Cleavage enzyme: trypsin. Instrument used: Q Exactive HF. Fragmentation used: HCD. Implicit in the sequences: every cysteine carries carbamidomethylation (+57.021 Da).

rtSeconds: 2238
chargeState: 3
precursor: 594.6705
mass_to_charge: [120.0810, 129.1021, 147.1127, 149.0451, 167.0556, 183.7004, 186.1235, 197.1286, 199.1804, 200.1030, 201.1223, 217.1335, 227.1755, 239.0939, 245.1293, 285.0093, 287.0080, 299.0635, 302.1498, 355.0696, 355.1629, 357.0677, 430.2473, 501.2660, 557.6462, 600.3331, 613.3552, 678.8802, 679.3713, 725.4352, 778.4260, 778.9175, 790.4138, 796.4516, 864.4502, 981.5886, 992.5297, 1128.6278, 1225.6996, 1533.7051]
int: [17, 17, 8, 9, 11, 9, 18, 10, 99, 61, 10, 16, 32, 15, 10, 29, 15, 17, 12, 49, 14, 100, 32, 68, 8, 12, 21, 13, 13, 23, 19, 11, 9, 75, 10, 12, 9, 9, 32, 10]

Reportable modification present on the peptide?
None to report.

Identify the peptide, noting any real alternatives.
LIAQMPFGKPVVPAGEK
Probability correct: 0.99

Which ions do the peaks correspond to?
m/z 147.1127: y1
m/z 501.2660: y5
m/z 600.3331: y6
m/z 796.4516: y8
m/z 981.5886: y10
m/z 1128.6278: y11
m/z 1225.6996: y12
m/z 613.3552: y12++
m/z 678.8802: y13++
m/z 778.4260: y15++
m/z 227.1755: b2
m/z 129.1021: y1-H2O
m/z 199.1804: a2
m/z 186.1235: int GK
m/z 197.1286: int PV
m/z 200.1030: int AQ
m/z 217.1335: int PF-CO
m/z 245.1293: int PF
m/z 302.1498: int PFG
m/z 355.1629: int PAGE
m/z 430.2473: int PFGK
m/z 120.0810: F immonium

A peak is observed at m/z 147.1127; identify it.
Peak at m/z 147.1127, assigned y1: the last residue (K), charge 1+.

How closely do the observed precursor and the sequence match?
Calculated m/z 594.6709 implies an error of -0.7 ppm.